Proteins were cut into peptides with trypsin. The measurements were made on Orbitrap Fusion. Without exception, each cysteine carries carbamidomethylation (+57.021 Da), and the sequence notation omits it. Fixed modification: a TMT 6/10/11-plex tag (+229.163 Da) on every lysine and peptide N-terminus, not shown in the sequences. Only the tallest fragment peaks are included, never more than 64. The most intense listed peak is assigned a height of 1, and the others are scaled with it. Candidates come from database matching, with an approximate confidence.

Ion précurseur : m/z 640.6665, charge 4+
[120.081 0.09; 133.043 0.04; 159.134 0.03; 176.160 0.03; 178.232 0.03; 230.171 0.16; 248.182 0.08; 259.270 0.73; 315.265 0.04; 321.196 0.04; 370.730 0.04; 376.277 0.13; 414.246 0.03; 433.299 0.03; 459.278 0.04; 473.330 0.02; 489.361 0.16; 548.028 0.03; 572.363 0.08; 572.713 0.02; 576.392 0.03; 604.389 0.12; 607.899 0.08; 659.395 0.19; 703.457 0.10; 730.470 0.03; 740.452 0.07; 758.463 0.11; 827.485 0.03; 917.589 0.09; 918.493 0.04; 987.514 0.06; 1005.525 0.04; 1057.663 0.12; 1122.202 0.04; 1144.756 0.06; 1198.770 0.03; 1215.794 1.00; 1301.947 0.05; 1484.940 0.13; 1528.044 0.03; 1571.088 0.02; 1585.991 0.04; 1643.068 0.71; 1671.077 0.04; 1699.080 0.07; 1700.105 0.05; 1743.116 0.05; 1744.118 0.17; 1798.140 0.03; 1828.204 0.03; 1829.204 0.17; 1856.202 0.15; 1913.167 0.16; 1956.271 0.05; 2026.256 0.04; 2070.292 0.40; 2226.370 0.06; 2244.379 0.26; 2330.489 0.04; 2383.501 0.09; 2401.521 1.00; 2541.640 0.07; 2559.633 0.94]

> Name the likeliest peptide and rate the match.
{"KKKPEDTIVDIK": "confident"}

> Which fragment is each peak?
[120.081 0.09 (?); 133.043 0.04 (?); 159.134 0.03 (?); 176.160 0.03 (?); 178.232 0.03 (?); 230.171 0.16 (intact tag); 248.182 0.08 (?); 259.270 0.73 (?); 315.265 0.04 (?); 321.196 0.04 (?); 370.730 0.04 (?); 376.277 0.13 (y1); 414.246 0.03 (?); 433.299 0.03 (?); 459.278 0.04 (?); 473.330 0.02 (?); 489.361 0.16 (y2); 548.028 0.03 (?); 572.363 0.08 (?); 572.713 0.02 (?); 576.392 0.03 (?); 604.389 0.12 (y3); 607.899 0.08 (?); 659.395 0.19 (?); 703.457 0.10 (y4); 730.470 0.03 (?); 740.452 0.07 (?); 758.463 0.11 (?); 827.485 0.03 (?); 917.589 0.09 (y6); 918.493 0.04 (?); 987.514 0.06 (?); 1005.525 0.04 (?); 1057.663 0.12 (?); 1122.202 0.04 (?); 1144.756 0.06 (?); 1198.770 0.03 (?); 1215.794 1.00 (?); 1301.947 0.05 (b3); 1484.940 0.13 (?); 1528.044 0.03 (b5); 1571.088 0.02 (?); 1585.991 0.04 (?); 1643.068 0.71 (b6); 1671.077 0.04 (?); 1699.080 0.07 (?); 1700.105 0.05 (?); 1743.116 0.05 (?); 1744.118 0.17 (b7); 1798.140 0.03 (?); 1828.204 0.03 (?); 1829.204 0.17 (?); 1856.202 0.15 (?); 1913.167 0.16 (?); 1956.271 0.05 (b9); 2026.256 0.04 (?); 2070.292 0.40 (?); 2226.370 0.06 (?); 2244.379 0.26 (?); 2330.489 0.04 (?); 2383.501 0.09 (?); 2401.521 1.00 (?); 2541.640 0.07 (?); 2559.633 0.94 (?)]

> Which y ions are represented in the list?
y1, y2, y3, y4 and y6.

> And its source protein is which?
Protein AroA(G) (aroA, P39912), residues 99 to 110.

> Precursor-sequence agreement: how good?
The theoretical value, m/z 640.6669, yields a relative error of -0.6 ppm.

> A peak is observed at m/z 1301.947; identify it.
The ion at m/z 1301.947 is b3, corresponding to the first 3 residues (KKK), charge 1+.